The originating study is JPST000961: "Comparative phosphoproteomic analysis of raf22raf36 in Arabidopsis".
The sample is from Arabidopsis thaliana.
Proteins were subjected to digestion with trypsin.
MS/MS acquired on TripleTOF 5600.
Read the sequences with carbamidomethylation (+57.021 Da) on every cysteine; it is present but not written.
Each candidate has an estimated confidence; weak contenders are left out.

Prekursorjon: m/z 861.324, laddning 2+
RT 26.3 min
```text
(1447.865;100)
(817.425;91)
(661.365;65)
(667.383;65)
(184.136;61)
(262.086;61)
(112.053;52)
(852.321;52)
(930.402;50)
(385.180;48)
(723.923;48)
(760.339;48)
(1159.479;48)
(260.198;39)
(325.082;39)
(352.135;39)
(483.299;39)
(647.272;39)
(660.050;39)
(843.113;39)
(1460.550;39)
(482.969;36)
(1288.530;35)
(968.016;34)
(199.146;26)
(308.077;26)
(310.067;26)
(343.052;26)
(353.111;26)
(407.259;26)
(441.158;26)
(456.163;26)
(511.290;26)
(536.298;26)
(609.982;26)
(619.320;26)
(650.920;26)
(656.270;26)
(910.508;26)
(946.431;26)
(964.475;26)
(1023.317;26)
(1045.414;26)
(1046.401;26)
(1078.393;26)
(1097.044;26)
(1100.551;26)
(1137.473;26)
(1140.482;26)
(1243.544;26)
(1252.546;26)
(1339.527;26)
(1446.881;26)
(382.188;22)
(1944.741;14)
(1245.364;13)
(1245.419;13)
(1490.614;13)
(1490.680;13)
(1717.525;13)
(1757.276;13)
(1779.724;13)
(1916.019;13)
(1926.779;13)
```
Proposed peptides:
1) M(+15.99)NGDENDSCM(+15.99)EFLK (very high)
Formula: C67H104N18O29S3
Matched intensity: 19%
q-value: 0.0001
Precursor neutral mass: 1720.633 Da
Order not shown by the fragments: M1-N2, G3-D4, S8-M10, L13-K14
Matched peaks: 260.198 = y2, 262.086 = b2, 407.259 = y3, 536.298 = y4, 852.321 = precursor-H2O++, 930.402 = y7, 1045.414 = y8, 1159.479 = y9, 1288.530 = y10, 1460.550 = y12